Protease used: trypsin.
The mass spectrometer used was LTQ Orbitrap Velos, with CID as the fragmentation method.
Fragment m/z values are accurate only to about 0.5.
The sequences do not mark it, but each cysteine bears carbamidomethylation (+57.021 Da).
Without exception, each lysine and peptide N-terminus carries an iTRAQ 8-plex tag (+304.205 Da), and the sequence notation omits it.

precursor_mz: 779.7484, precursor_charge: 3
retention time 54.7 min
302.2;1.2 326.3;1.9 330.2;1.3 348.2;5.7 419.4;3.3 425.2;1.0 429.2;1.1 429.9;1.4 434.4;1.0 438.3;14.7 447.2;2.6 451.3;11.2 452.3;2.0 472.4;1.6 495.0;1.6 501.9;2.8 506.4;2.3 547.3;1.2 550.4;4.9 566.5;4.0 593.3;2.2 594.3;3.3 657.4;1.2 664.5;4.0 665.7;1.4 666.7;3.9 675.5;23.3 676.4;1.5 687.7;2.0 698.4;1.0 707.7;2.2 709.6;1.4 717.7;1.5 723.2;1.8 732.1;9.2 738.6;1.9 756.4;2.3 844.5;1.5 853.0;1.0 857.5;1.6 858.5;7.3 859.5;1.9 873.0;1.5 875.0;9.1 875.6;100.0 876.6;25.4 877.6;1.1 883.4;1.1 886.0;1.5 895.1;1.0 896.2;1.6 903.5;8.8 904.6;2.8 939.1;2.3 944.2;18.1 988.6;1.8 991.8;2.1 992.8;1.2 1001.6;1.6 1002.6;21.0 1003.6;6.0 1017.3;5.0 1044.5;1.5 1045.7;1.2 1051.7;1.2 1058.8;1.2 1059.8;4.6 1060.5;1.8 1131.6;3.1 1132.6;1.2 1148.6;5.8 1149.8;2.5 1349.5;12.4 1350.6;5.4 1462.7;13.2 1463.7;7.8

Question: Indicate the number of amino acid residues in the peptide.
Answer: It contains 14 residues.

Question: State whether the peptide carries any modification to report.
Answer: Yes, the peptide is modified: dioxidation on W8.

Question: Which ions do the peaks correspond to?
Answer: 451.3 y1 +K, 550.4 y2 +V, 664.5 y3 +N, 875.6 y5 +PN, 438.3 y5^2, 419.4 b1 +N, 506.4 b2 +S, 593.3 b3 +S, 756.4 b4 +Y, 903.5 b5 +F, 1002.6 b6 +V, 1131.6 b7 +E, 566.5 b7^2, 1349.5 b8 +W[Dioxidation], 675.5 b8^2, 1462.7 b9 +I, 732.1 b9^2, 944.2 b13^2, 858.5 y5-17, 452.3 y1 M+1, 665.7 y3 M+1, 859.5 y5-17 M+1, 876.6 y5 M+1, 904.6 b5 M+1, 1003.6 b6 M+1, 1132.6 b7 M+1, 1350.6 b8 M+1, 1463.7 b9 M+1

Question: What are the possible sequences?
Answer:
1. NSSYFVEW[Dioxidation]IPNNVK	0.90